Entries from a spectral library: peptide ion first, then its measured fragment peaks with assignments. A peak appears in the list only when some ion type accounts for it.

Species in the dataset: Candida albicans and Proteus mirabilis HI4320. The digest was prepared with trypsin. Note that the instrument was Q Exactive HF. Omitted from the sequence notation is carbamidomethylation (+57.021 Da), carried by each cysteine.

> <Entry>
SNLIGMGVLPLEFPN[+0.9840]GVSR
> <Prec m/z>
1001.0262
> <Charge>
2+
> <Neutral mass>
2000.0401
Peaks
120.081   9 <F immonium>
175.119   14 <y(1)>
183.149   4 <int LP-CO>
185.055   4 <b(2)-NH3>
202.082   62 <b(2)>
211.145   5 <int LP>
245.125   4 <y(2)-NH3>
246.089   4 <int GMG>
287.172   6 <a(3)>
297.153   3 <b(3)-H2O>
315.167   32 <b(3)>
340.189   4 <int PLE>
345.157   4 <int GMGV>
359.174   6 <int IGMG>
418.241   100 <y(4)>
428.251   3 <b(4)>
468.247   4 <b(5)-NH3>
487.257   7 <int PLEF>
515.256   7 <y(5)-H2O>
516.247   4 <y(5)-NH3>
533.267   15 <y(5)>
613.297   8 <y(6)-NH3>
630.319   19 <y(6)>
673.331   4 <b(7)>
755.374   3 <b(8)-NH3>
777.386   8 <y(7)>
906.435   4 <y(8)>
1116.567   40 <y(10)>
1229.640   11 <y(11)>
1385.737   11 <y(13)>
1573.792   10 <y(15)>
//
Chance of being right: 0.98

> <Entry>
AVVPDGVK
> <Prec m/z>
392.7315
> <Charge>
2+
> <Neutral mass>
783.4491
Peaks
129.102   21 <y(1)-H2O>
130.087   14 <y(1)-NH3>
143.118   100 <a(2)>
147.113   25 <y(1)>
157.098   2 <int GV>
169.134   5 <int VP-CO>
171.113   47 <b(2)>
171.148   6 <int VV-CO>
185.092   4 <int PD-CO>
197.129   4 <int VP>
199.145   1 <int VV>
213.087   16 <int PD>
246.180   4 <y(2)>
258.144   2 <y(5)++>
270.109   36 <int PDG>
270.181   2 <b(3)>
303.203   39 <y(3)>
369.177   27 <int VPDG>
400.216   2 <y(4)-H2O>
401.203   2 <y(4)-NH3>
418.230   14 <y(4)>
497.274   6 <y(5)-H2O>
515.283   65 <y(5)>
596.336   2 <y(6)-H2O>
614.351   25 <y(6)>
//
Chance of being right: 0.99

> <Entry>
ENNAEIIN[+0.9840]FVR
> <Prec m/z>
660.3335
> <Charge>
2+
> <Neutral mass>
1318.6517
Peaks
120.081   71 <F immonium>
158.092   10 <y(1)-NH3>
175.119   46 <y(1)>
186.087   8 <int NA>
201.088   6 <int AE>
226.082   24 <b(2)-H2O>
235.108   4 <int N[+0.9840]F-CO>
244.093   17 <b(2)>
257.162   9 <y(2)-NH3>
263.103   6 <int N[+0.9840]F>
274.188   13 <y(2)>
315.130   6 <int NAE>
340.126   36 <b(3)-H2O>
341.107   11 <b(3)-NH3>
358.136   8 <b(3)>
411.163   16 <b(4)-H2O>
412.150   6 <b(4)-NH3>
421.256   100 <y(3)>
519.257   12 <y(4)-NH3>
536.284   60 <y(4)>
632.343   5 <y(5)-NH3>
649.367   40 <y(5)>
762.453   28 <y(6)>
873.483   5 <y(7)-H2O>
891.494   22 <y(7)>
962.531   12 <y(8)>
//
Chance of being right: 0.99